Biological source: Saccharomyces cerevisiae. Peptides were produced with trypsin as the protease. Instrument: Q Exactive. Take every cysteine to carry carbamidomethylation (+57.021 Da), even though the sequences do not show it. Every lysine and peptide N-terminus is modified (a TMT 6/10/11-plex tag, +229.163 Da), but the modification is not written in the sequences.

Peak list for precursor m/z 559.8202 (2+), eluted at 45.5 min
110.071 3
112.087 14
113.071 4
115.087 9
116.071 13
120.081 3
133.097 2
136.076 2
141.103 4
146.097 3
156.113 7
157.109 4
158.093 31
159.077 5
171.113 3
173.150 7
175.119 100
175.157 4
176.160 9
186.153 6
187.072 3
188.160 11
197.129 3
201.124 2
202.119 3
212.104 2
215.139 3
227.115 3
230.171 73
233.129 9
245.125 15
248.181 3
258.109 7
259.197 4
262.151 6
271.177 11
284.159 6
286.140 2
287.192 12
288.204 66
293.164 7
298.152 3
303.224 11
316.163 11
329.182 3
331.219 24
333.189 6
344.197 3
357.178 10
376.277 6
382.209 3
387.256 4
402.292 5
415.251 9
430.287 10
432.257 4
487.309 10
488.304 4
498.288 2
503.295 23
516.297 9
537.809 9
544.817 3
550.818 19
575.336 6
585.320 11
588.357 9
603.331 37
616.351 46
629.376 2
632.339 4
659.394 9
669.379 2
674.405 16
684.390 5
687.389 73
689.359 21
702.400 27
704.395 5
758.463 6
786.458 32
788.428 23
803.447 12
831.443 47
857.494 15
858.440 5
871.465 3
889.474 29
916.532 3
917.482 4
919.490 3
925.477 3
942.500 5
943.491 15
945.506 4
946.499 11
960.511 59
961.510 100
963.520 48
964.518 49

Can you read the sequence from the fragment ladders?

The uncharged mass of the precursor at m/z 559.8202 (2+) is 1117.626 Da.

y ladder (C-terminus first), start = water + proton (19.018):
y1 175.119: +156.101 = R
y2 262.151: +87.032 = S
y3 333.189: +71.038 = A
y4 432.257: +99.068 = V
y5 503.295: +71.038 = A
y6 632.339: +129.044 = E
y7 689.359: +57.020 = G
y8 788.428: +99.069 = V
Last y ion to MH+: 330.21 = T with the terminal +229.16

b ions: N-terminus first, starting mass one proton (1.007):
b1 331.219: +330.212 = T with the terminal +229.16
b2 430.287: +99.068 = V
b3 487.309: +57.022 = G
b4 616.351: +129.042 = E
b5 687.389: +71.038 = A
b6 786.458: +99.069 = V
b7 857.494: +71.036 = A
Going from the last b ion to the whole peptide (MH+ minus water): 243.13 = a gap that may be R + S (this step gives no order)

TVGEAVASR matches; calculated mass 1117.629 Da.

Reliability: 99%
Fragment matches: 175.119 y1+ | 230.171 tag ion | 687.389 b5+ | 616.351 b4+ | 786.458 b6+ | 158.093 y1-NH3+ | 331.219 b1+ | 503.295 y5+ | 788.428 y8+ | 689.359 y7+ | 550.818 p-H2O++ | 857.494 b7+ | 245.125 y2-NH3+ | 112.087 immonium R-NH3 | 316.163 y3-NH3+ | 303.224 a1+ | 430.287 b2+ | 487.309 b3+ | 357.178 int(VGEA) | 659.394 a5+ | 588.357 a4+ | 258.109 int(GEA) | 758.463 a6+ | 333.189 y3+ | 262.151 y2+ | 402.292 a2+ | 432.257 y4+ | 632.339 y6+ | 157.109 y1-H2O+ | 329.182 int(AVAS) | 286.140 int(VGE) | 669.379 b5-H2O+